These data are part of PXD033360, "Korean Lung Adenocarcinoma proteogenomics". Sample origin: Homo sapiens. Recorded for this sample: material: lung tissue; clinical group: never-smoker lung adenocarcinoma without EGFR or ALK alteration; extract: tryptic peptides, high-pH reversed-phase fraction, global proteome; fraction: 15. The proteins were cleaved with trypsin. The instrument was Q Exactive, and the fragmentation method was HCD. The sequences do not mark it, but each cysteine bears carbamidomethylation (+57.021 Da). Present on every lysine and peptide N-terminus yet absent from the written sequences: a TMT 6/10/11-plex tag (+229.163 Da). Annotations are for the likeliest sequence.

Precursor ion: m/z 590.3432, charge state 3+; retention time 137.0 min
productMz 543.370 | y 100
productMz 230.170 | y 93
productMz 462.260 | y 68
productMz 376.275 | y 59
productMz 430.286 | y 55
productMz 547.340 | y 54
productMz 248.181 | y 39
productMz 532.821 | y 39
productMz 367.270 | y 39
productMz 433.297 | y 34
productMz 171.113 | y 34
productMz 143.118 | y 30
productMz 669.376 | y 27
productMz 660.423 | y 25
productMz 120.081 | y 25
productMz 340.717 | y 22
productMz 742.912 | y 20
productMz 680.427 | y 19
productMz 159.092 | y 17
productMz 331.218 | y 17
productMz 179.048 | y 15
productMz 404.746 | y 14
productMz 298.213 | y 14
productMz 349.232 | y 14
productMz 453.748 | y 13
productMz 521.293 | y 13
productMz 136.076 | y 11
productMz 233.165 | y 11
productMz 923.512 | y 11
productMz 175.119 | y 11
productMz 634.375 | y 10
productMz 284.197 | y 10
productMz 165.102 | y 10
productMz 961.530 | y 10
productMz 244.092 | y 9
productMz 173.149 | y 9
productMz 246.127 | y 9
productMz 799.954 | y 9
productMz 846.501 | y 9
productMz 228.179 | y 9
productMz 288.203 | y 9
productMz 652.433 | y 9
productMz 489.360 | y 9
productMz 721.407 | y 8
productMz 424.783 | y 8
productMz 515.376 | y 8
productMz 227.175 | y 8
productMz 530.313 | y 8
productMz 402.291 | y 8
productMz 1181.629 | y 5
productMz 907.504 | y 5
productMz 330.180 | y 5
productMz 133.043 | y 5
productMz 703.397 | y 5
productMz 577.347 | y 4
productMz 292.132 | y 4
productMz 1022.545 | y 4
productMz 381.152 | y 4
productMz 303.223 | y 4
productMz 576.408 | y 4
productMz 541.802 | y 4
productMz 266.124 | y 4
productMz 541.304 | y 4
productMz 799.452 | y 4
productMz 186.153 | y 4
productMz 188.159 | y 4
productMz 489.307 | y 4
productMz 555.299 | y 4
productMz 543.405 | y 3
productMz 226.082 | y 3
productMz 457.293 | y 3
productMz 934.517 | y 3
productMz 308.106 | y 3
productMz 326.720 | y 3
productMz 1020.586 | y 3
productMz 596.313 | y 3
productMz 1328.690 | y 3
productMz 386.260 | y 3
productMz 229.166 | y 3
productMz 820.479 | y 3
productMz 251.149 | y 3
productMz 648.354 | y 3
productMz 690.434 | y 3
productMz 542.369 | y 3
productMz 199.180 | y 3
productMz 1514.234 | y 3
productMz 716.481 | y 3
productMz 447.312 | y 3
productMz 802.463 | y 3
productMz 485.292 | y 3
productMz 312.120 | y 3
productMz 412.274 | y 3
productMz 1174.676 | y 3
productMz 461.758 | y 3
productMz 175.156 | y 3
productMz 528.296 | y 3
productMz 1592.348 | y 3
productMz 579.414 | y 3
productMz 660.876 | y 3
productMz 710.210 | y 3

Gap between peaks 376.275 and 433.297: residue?
The spacing comes out at 57.022. That corresponds to glycine (G), residue mass 57.021.

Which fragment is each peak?
376.28 y1 +K
433.30 y2 +G
547.34 y3 +N
660.42 y4 +L
846.50 y5 +W
961.53 y6 +D
331.22 b1 +T
430.29 b2 +V
543.37 b3 +L
680.43 b4 +H
340.72 b4++
404.75 b5++ +Q
923.51 b6 +D
462.26 b6++
555.30 b7++ +W
530.31 y3-NH3
412.27 b2-H2O
453.75 b6-NH3++
303.22 a1
402.29 a2
515.38 a3
652.43 a4
244.09 internal QD
251.15 internal LH
266.12 internal HQ
381.15 internal HQD
159.09 immonium W
230.17 intact tag

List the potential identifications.
TVLHQDWLNGK
Confidence: 0.99
Not ruled out: none